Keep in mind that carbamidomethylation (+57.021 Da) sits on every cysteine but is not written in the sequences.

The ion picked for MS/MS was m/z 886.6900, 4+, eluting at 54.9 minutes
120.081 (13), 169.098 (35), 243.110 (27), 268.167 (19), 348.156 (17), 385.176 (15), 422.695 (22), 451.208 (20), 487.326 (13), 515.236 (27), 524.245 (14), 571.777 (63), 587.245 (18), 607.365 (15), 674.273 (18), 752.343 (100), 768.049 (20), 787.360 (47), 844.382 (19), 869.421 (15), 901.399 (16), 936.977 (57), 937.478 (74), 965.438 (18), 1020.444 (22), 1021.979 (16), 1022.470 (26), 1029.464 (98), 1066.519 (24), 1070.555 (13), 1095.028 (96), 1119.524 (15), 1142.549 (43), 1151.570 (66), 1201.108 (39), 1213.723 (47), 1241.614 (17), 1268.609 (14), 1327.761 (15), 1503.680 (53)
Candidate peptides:
#1 [+42.0106]-SENSQSLGGQIVLGGSDPQHYEGNFHYINLIK	60%
#2 something unlisted	40%
Neutral mass: 3542.731 Da
Fragment assignments: 487.326 = y4; 936.977 = y15^2+; 1066.519 = y18^2+; 1095.028 = y19^2+; 1151.570 = y20^2+; 768.049 = y20^3+; 1201.108 = y21^2+; 243.110 = internal GGQ; 120.081 = imm F; 937.478 = y15^2+ M+1

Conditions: Biological source: Homo sapiens. For these spectra the fragmentation method was HCD.